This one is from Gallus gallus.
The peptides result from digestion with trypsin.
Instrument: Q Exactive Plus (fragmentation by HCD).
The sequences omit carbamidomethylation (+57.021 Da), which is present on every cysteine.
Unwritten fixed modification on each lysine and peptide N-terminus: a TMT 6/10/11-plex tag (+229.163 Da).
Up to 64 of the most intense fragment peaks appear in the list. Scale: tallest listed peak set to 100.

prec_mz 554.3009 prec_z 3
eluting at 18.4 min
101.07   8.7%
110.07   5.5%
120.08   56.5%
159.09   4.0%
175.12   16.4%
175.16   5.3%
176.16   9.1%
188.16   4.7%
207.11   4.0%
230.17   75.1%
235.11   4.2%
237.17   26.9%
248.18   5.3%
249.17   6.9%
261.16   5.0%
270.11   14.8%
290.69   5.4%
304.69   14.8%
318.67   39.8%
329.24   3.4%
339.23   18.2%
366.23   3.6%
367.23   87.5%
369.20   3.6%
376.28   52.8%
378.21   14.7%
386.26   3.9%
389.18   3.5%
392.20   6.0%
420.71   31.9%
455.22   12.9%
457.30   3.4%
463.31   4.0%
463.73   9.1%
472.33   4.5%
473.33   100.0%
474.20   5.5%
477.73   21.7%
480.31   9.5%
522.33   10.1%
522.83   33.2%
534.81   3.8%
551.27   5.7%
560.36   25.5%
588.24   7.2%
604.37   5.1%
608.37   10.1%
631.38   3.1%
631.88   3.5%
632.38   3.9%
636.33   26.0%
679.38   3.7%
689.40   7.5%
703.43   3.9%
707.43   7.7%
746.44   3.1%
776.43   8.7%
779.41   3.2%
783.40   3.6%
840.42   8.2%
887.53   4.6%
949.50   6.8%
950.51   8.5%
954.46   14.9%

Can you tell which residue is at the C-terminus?
It is lysine (K).

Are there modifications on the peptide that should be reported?
None to report.

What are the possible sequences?
HPGDFGNFSPK
Reliability: 99%

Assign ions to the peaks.
ion	m/z
y2	473.33
b1	367.23
whole tag	230.17
imm. F	120.08
y1	376.28
b4²⁺	318.67
b6²⁺	420.71
y2²⁺	237.17
b4	636.33
y3	560.36
b7²⁺	477.73
a1	339.23
b7	954.46
int PGD	270.11
b6	840.42
y4	707.43
int PGDFGN	588.24
b5²⁺	392.20
b8²⁺	551.27
imm. H	110.07
int PGDFG	474.20
b3²⁺	261.16
int FS	235.11
int FS-CO	207.11
b5	783.40

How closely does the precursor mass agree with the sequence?
The calculated m/z comes out at 554.2998, for an error of +2.0 ppm.